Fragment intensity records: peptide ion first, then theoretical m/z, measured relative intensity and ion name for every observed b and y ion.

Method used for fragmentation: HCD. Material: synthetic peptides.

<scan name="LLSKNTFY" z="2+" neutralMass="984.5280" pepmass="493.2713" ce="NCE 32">
<data>
<pt moz="182.081" abundance="0.91" annotation="y1"/>
<pt moz="227.175" abundance="0.40" annotation="b2"/>
<pt moz="329.150" abundance="0.19" annotation="y2"/>
<pt moz="380.187" abundance="0.07" annotation="y6(2+)"/>
<pt moz="556.345" abundance="0.10" annotation="b5"/>
<pt moz="657.393" abundance="0.27" annotation="b6"/>
<pt moz="672.335" abundance="0.13" annotation="y5"/>
<pt moz="759.367" abundance="1.00" annotation="y6"/>
<pt moz="804.461" abundance="0.18" annotation="b7"/>
<pt moz="872.451" abundance="0.39" annotation="y7"/>
</data>
</scan>

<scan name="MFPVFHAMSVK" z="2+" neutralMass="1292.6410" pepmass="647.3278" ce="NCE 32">
<data>
<pt moz="147.113" abundance="0.09" annotation="y1"/>
<pt moz="246.181" abundance="0.02" annotation="y2"/>
<pt moz="279.116" abundance="0.13" annotation="b2"/>
<pt moz="333.213" abundance="0.04" annotation="y3"/>
<pt moz="336.679" abundance="0.03" annotation="y6(2+)"/>
<pt moz="376.169" abundance="0.02" annotation="b3"/>
<pt moz="410.213" abundance="0.10" annotation="y7(2+)"/>
<pt moz="459.747" abundance="0.06" annotation="y8(2+)"/>
<pt moz="464.254" abundance="0.06" annotation="y4"/>
<pt moz="475.237" abundance="0.01" annotation="b4"/>
<pt moz="508.273" abundance="1.00" annotation="y9(2+)"/>
<pt moz="535.291" abundance="0.13" annotation="y5"/>
<pt moz="581.807" abundance="0.10" annotation="y10(2+)"/>
<pt moz="672.350" abundance="0.18" annotation="y6"/>
<pt moz="819.418" abundance="0.42" annotation="y7"/>
<pt moz="830.402" abundance="0.01" annotation="b7"/>
<pt moz="918.487" abundance="0.11" annotation="y8"/>
<pt moz="1015.539" abundance="0.46" annotation="y9"/>
<pt moz="1162.608" abundance="0.02" annotation="y10"/>
</data>
</scan>

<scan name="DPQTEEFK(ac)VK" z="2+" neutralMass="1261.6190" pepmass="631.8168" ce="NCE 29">
<data>
<pt moz="147.113" abundance="0.21" annotation="y1"/>
<pt moz="213.087" abundance="0.31" annotation="b2"/>
<pt moz="246.181" abundance="0.20" annotation="y2"/>
<pt moz="341.146" abundance="0.22" annotation="b3"/>
<pt moz="416.287" abundance="0.23" annotation="y3"/>
<pt moz="442.193" abundance="0.16" annotation="b4"/>
<pt moz="525.777" abundance="0.06" annotation="y8(2+)"/>
<pt moz="563.355" abundance="0.32" annotation="y4"/>
<pt moz="571.236" abundance="0.05" annotation="b5"/>
<pt moz="574.303" abundance="0.61" annotation="y9(2+)"/>
<pt moz="692.398" abundance="0.38" annotation="y5"/>
<pt moz="700.278" abundance="0.05" annotation="b6"/>
<pt moz="821.440" abundance="0.53" annotation="y6"/>
<pt moz="847.347" abundance="0.03" annotation="b7"/>
<pt moz="922.488" abundance="1.00" annotation="y7"/>
<pt moz="1017.452" abundance="0.04" annotation="b8"/>
<pt moz="1050.547" abundance="0.23" annotation="y8"/>
<pt moz="1116.521" abundance="0.03" annotation="b9"/>
</data>
</scan>

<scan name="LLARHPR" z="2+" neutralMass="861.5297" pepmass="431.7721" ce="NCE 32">
<data>
<pt moz="175.119" abundance="1.00" annotation="y1"/>
<pt moz="227.175" abundance="0.58" annotation="b2"/>
<pt moz="272.172" abundance="0.86" annotation="y2"/>
<pt moz="283.169" abundance="0.05" annotation="y4(2+)"/>
<pt moz="318.688" abundance="0.21" annotation="y5(2+)"/>
<pt moz="375.230" abundance="0.07" annotation="y6(2+)"/>
<pt moz="409.231" abundance="0.74" annotation="y3"/>
<pt moz="454.314" abundance="0.98" annotation="b4"/>
<pt moz="591.373" abundance="0.98" annotation="b5"/>
<pt moz="636.369" abundance="0.23" annotation="y5"/>
<pt moz="688.425" abundance="0.09" annotation="b6"/>
</data>
</scan>

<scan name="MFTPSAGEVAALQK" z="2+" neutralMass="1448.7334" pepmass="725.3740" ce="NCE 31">
<data>
<pt moz="147.113" abundance="0.07" annotation="y1"/>
<pt moz="275.171" abundance="0.09" annotation="y2"/>
<pt moz="279.116" abundance="0.58" annotation="b2"/>
<pt moz="380.164" abundance="0.38" annotation="b3"/>
<pt moz="388.255" abundance="0.08" annotation="y3"/>
<pt moz="459.293" abundance="0.12" annotation="y4"/>
<pt moz="530.330" abundance="0.17" annotation="y5"/>
<pt moz="535.796" abundance="0.89" annotation="y11(2+)"/>
<pt moz="586.320" abundance="0.34" annotation="y12(2+)"/>
<pt moz="629.398" abundance="0.13" annotation="y6"/>
<pt moz="758.441" abundance="0.06" annotation="y7"/>
<pt moz="815.462" abundance="0.31" annotation="y8"/>
<pt moz="886.499" abundance="0.22" annotation="y9"/>
<pt moz="973.531" abundance="0.30" annotation="y10"/>
<pt moz="1070.584" abundance="1.00" annotation="y11"/>
<pt moz="1171.632" abundance="0.18" annotation="y12"/>
<pt moz="1318.700" abundance="0.03" annotation="y13"/>
</data>
</scan>

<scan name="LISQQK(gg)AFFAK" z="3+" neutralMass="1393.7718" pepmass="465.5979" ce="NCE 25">
<data>
<pt moz="147.113" abundance="0.07" annotation="y1"/>
<pt moz="218.150" abundance="0.08" annotation="y2"/>
<pt moz="227.175" abundance="0.16" annotation="b2"/>
<pt moz="365.218" abundance="0.09" annotation="y3"/>
<pt moz="413.235" abundance="0.04" annotation="y6(2+)"/>
<pt moz="442.253" abundance="0.02" annotation="b7(2+)"/>
<pt moz="477.264" abundance="0.05" annotation="y7(2+)"/>
<pt moz="512.287" abundance="0.15" annotation="y4"/>
<pt moz="541.293" abundance="0.03" annotation="y8(2+)"/>
<pt moz="570.325" abundance="0.02" annotation="b5"/>
<pt moz="583.324" abundance="0.22" annotation="y5"/>
<pt moz="584.809" abundance="1.00" annotation="y9(2+)"/>
<pt moz="641.351" abundance="0.24" annotation="y10(2+)"/>
<pt moz="825.462" abundance="0.09" annotation="y6"/>
<pt moz="953.520" abundance="0.14" annotation="y7"/>
</data>
</scan>

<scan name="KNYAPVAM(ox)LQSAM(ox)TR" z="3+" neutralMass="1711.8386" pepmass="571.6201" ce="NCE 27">
<data>
<pt moz="136.074" abundance="0.02" annotation="imm. Y"/>
<pt moz="175.119" abundance="0.02" annotation="y1"/>
<pt moz="276.167" abundance="0.06" annotation="y2"/>
<pt moz="287.653" abundance="0.08" annotation="b5(2+)"/>
<pt moz="337.187" abundance="0.05" annotation="b6(2+)"/>
<pt moz="355.169" abundance="0.07" annotation="y6(2+)"/>
<pt moz="372.706" abundance="0.30" annotation="b7(2+)"/>
<pt moz="406.208" abundance="0.02" annotation="b3"/>
<pt moz="411.711" abundance="0.07" annotation="y7(2+)"/>
<pt moz="423.202" abundance="0.06" annotation="y3"/>
<pt moz="446.223" abundance="0.50" annotation="b8(2+)"/>
<pt moz="477.246" abundance="0.25" annotation="b4"/>
<pt moz="485.228" abundance="0.09" annotation="y8(2+)"/>
<pt moz="494.239" abundance="0.25" annotation="y4"/>
<pt moz="502.765" abundance="0.08" annotation="b9(2+)"/>
<pt moz="520.747" abundance="0.04" annotation="y9(2+)"/>
<pt moz="566.795" abundance="0.02" annotation="b10(2+)"/>
<pt moz="574.298" abundance="0.06" annotation="b5"/>
<pt moz="581.271" abundance="1.00" annotation="y5"/>
<pt moz="610.311" abundance="0.06" annotation="b11(2+)"/>
<pt moz="618.807" abundance="0.16" annotation="y11(2+)"/>
<pt moz="654.326" abundance="0.02" annotation="y12(2+)"/>
<pt moz="673.367" abundance="0.43" annotation="b6"/>
<pt moz="709.330" abundance="0.80" annotation="y6"/>
<pt moz="744.404" abundance="0.80" annotation="b7"/>
<pt moz="822.414" abundance="0.56" annotation="y7"/>
<pt moz="891.439" abundance="0.59" annotation="b8"/>
<pt moz="969.449" abundance="0.06" annotation="y8"/>
<pt moz="1004.523" abundance="0.13" annotation="b9"/>
<pt moz="1040.486" abundance="0.05" annotation="y9"/>
</data>
</scan>

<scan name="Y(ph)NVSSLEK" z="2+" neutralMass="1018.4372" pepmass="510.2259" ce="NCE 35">
<data>
<pt moz="147.113" abundance="0.39" annotation="y1"/>
<pt moz="276.155" abundance="0.43" annotation="y2"/>
<pt moz="358.080" abundance="0.84" annotation="b2"/>
<pt moz="389.239" abundance="0.23" annotation="y3"/>
<pt moz="457.148" abundance="0.14" annotation="b3"/>
<pt moz="476.271" abundance="0.41" annotation="y4"/>
<pt moz="563.304" abundance="1.00" annotation="y5"/>
<pt moz="662.372" abundance="0.57" annotation="y6"/>
<pt moz="776.415" abundance="0.19" annotation="y7"/>
</data>
</scan>

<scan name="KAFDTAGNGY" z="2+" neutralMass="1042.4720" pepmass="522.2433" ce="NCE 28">
<data>
<pt moz="182.081" abundance="1.00" annotation="y1"/>
<pt moz="200.139" abundance="0.13" annotation="b2"/>
<pt moz="239.103" abundance="0.66" annotation="y2"/>
<pt moz="347.208" abundance="0.21" annotation="b3"/>
<pt moz="353.146" abundance="0.05" annotation="y3"/>
<pt moz="403.196" abundance="0.08" annotation="b8(2+)"/>
<pt moz="431.706" abundance="0.30" annotation="b9(2+)"/>
<pt moz="462.235" abundance="0.26" annotation="b4"/>
<pt moz="563.282" abundance="0.22" annotation="b5"/>
<pt moz="634.320" abundance="0.69" annotation="b6"/>
<pt moz="691.341" abundance="0.37" annotation="b7"/>
<pt moz="805.384" abundance="0.42" annotation="b8"/>
<pt moz="862.405" abundance="0.60" annotation="b9"/>
</data>
</scan>